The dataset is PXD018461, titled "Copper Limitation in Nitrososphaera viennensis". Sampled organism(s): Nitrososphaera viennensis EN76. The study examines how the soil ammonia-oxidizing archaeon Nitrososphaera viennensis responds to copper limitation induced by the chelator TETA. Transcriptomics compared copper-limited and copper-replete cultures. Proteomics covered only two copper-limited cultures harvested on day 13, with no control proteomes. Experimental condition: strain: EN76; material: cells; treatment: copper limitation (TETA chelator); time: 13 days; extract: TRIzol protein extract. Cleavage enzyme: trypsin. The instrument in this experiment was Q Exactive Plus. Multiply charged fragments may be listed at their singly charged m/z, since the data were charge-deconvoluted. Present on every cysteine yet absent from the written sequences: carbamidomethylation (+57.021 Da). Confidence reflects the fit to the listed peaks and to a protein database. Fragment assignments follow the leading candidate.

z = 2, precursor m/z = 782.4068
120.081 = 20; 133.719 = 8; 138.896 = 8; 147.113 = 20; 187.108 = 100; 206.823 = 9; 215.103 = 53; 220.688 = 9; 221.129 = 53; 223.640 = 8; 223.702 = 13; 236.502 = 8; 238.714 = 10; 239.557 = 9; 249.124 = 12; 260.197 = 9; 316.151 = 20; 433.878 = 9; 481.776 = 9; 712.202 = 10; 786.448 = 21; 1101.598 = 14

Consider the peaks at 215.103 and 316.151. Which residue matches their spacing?
A difference of 101.048 is observed; it matches threonine (T), residue mass 101.048.

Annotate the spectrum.
147.113 = y(1), 260.197 = y(2), 786.448 = y(6), 1101.598 = y(9), 215.103 = b(2), 316.151 = b(3), 187.108 = a(2), 221.129 = internal TF-CO, 249.124 = internal TF, 120.081 = imm F

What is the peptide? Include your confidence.
DVTFDSLFEHLLK (99%)

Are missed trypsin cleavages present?
Zero missed sites.

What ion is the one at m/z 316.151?
The ion b(3) gives the peak at m/z 316.151; it corresponds to the first 3 residues (DVT), charge 1+.